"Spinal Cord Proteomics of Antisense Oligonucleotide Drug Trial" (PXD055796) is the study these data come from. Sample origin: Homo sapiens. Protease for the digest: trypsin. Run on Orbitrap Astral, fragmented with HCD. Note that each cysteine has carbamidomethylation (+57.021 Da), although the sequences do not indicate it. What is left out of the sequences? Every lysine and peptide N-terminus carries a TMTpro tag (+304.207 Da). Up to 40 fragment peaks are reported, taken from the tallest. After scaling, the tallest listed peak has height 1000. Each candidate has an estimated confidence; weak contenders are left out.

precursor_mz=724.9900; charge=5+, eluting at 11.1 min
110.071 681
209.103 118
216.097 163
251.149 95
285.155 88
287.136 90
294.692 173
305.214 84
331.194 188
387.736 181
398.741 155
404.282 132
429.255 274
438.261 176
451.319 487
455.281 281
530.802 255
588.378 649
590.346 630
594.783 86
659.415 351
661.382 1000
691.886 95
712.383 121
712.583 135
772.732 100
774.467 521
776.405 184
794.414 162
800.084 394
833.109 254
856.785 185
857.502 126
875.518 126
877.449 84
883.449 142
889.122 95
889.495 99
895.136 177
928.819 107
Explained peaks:
- imm(H), 110.071
- internal-AH, 209.103
- internal-TN, 216.097
- internal-LH, 251.149
- internal-NAV, 285.155
- internal-TNA, 287.136
- y2++, 294.692
- tag ion, 305.214
- y4++, 398.741
- b1, 404.282
- y1, 451.319
- y5++, 455.281
- y2, 588.378
- b3, 590.346
- y3, 659.415
- b4, 661.382
- y10++, 691.886
- b5, 774.467
- b6-H2O, 857.502
- b6, 875.518
- y14++, 889.495
Best candidate: VADALTNAVAHVDDM(+15.99)PNALSALSDLHAHK
Confidence in the match: good, 90%
Error: +6.1 ppm; Share of listed intensity explained: 65%; Backbone bonds with an ion: 12 of 28; Protein: Hemoglobin subunit alpha (HBA1, P69905); Location: 63-91; Measured neutral mass: 3619.914 Da; Order not fixed by the main ion series: A2-D3, N7-M15, P16-L19, S20-D24